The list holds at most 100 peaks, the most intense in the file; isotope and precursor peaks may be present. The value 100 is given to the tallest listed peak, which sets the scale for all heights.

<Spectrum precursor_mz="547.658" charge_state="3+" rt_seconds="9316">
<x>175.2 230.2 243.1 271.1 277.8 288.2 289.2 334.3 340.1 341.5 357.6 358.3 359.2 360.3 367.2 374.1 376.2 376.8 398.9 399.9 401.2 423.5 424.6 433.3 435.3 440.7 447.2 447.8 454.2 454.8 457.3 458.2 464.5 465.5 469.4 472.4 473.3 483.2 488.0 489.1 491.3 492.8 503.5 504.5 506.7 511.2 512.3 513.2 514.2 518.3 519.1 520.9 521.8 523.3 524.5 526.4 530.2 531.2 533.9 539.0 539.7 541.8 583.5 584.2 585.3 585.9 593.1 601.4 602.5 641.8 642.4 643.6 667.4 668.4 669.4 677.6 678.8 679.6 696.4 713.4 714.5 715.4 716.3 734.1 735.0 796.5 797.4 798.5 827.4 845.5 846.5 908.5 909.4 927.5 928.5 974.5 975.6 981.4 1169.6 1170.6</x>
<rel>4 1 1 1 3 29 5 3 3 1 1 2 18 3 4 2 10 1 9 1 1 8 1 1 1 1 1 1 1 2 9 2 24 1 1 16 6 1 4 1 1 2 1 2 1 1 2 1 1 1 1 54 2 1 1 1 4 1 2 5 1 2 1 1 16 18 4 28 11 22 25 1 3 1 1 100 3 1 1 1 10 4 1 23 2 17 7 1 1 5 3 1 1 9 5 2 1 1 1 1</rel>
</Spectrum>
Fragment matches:
175.2	y1
288.2	y2
359.2	y3
472.4	y4
601.4	y5
714.5	y6
845.5	y7
423.5	y7^2
488.0	y8^2
593.1	y10^2
457.3	b3
667.4	b5
796.5	b6
398.9	b6^2
927.5	b7
464.5	b7^2
520.9	b8^2
585.3	b9^2
641.8	b10^2
677.6	b11^2
734.1	b12^2
340.1	b2-H2O
360.3	y3 iso1
458.2	b3 iso1
473.3	y4 iso1
602.5	y5 iso1
668.4	b5 iso1
715.4	y6 iso1
797.4	b6 iso1
846.5	y7 iso1
928.5	b7 iso1
Peptide call: (tmt)-GAVPLEMLEIALR
Assignment confidence: firm
Competing matches: none
Modifications: a TMT 6/10/11-plex tag on the N-terminus; Theoretical neutral mass: 1639.9534 Da; Share of listed intensity explained: 76%; Cleavages seen: 9 of 12; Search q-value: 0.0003; Protein: Dual specificity protein kinase TTK (TTK, P33981); Location: 173-185; Protein's organism: Homo sapiens; Order not fixed by the main ion series: G1-V3, P4-L5

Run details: The specimen is from Homo sapiens. The sample: fraction: 18. Proteins were proteolysed with trypsin. Fragmentation: CID; instrument: Orbitrap Fusion Lumos. Fragment tolerance: 0.5 m/z.